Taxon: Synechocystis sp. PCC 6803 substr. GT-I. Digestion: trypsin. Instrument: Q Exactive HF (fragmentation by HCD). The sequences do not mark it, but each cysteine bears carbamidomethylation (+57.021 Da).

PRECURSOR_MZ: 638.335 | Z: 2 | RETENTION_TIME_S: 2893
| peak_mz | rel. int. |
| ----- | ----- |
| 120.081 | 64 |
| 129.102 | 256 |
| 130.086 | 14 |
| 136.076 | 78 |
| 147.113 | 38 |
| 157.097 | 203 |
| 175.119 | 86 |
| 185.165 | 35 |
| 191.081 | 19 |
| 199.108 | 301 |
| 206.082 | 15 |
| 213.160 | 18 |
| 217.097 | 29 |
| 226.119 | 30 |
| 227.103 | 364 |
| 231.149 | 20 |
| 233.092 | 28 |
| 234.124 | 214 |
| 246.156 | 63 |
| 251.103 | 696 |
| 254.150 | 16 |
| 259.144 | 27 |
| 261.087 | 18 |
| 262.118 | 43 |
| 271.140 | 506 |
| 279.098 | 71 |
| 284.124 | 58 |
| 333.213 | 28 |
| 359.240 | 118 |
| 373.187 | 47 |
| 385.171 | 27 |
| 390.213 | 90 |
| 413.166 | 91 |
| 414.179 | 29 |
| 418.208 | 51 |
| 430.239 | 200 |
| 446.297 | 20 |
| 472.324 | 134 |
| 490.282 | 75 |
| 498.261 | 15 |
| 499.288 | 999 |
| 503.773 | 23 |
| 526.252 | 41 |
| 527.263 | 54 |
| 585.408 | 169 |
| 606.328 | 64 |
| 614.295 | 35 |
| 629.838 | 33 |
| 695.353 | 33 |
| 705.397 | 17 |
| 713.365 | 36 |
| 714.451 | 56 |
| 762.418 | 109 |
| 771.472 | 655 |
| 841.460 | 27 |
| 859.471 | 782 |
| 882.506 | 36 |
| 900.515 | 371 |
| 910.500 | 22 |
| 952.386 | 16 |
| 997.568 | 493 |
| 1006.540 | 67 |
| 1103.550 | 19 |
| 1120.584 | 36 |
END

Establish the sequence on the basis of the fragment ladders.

The precursor at m/z 638.335, charge 2+, has a neutral mass of 1274.655 Da.

The y-ion series, read from the C-terminus, with a start of 19.018 (water plus a proton):
y1 175.119: +156.101 = R
y2 246.156: +71.037 = A
y3 359.240: +113.084 = L/I
y4 472.324: +113.084 = L/I
y5 585.408: +113.084 = L/I
y6 714.451: +129.043 = E
y7 771.472: +57.021 = G
y8 900.515: +129.043 = E
y9 997.568: +97.053 = P
MH+ - last y ion: 278.09 = a gap that could be D + Y, or F + M, or M + M(+15.99)

Reading, N- to C-terminus: [278.09 Da]PEGELLLAR (unresolved stretches are given as masses). Mass does not tell L from I, so L stands for either.

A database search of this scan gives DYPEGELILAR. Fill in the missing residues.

Gap 278.09 -> DY (278.090)
Calculated mass 1274.651 Da; observed 1274.655 Da.

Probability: 99%
Peak annotations: 136.076 is imm. Y; 175.119 is y1+; 199.108 is internal PE-CO; 227.103 is internal PE; 246.156 is y2+; 251.103 is a2+; 261.087 is b2-H2O+; 279.098 is b2+; 284.124 is internal PEG; 359.240 is y3+; 413.166 is internal PEGE; 472.324 is y4+; 490.282 is y9-H2O++; 499.288 is y9++; 526.252 is internal PEGEL; 585.408 is y5+; 714.451 is y6+; 771.472 is y7+; 882.506 is y8-H2O+; 900.515 is y8+; 997.568 is y9+